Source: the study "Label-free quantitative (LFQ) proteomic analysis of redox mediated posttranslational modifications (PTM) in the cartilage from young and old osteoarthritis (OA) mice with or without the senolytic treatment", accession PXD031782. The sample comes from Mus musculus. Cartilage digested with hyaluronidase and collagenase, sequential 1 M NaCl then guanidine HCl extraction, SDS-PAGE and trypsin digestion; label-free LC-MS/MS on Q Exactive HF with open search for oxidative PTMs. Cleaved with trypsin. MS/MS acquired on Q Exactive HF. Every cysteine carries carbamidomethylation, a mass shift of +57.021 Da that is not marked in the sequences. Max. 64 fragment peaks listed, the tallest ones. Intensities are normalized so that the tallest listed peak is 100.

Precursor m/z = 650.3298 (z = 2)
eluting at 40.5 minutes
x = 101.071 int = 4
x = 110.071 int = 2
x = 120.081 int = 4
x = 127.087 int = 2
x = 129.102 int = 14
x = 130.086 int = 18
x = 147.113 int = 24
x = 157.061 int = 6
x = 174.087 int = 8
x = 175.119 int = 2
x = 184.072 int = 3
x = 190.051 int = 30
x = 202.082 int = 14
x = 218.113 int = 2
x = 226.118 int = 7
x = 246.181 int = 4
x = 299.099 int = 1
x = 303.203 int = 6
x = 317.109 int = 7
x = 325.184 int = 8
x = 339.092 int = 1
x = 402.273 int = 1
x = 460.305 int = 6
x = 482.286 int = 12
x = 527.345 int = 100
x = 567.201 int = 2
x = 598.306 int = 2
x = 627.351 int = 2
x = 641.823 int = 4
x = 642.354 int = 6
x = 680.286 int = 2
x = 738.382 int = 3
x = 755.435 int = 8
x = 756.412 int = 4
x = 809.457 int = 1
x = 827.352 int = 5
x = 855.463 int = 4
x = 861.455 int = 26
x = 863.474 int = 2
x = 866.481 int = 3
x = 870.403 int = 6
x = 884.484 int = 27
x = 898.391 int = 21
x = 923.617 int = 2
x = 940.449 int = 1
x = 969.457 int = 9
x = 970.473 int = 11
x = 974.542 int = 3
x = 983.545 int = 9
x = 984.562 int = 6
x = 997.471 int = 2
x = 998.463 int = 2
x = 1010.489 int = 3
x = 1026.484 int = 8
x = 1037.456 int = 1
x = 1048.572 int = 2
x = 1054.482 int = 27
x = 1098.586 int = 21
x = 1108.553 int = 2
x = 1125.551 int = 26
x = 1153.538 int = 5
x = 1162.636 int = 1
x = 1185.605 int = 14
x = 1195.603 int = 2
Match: NSDVEIFAVGVK with a sodium ion in place of a proton (+21.982 Da) (unlocalised) (prob. 90%)
Protein match: Collagen alpha-1(XII) chain (Col12a1, Q60847) | Position in protein: 566-577 | Precursor neutral mass: 1298.645 Da
Fragment annotation: 120.081 -> imm. F | 129.102 -> y1-H2O+ | 130.086 -> y1-NH3+ | 147.113 -> y1+ | 174.087 -> a2+ | 184.072 -> b2-H2O+ | 202.082 -> b2+ | 246.181 -> y2+ | 299.099 -> b3-H2O+ | 303.203 -> y3+ | 317.109 -> b3+ | 402.273 -> y4+ | 567.201 -> b5+ | 641.823 -> precursor-NH3++ | 680.286 -> b6+ | 827.352 -> b7+ | 866.481 -> y8-H2O+ | 884.484 -> y8+ | 898.391 -> b8+ | 983.545 -> y9+ | 1026.484 -> a10+ | 1037.456 -> b10-NH3+ | 1054.482 -> b10+ | 1098.586 -> y10+ | 1125.551 -> a11+ | 1153.538 -> b11+ | 1185.605 -> y11+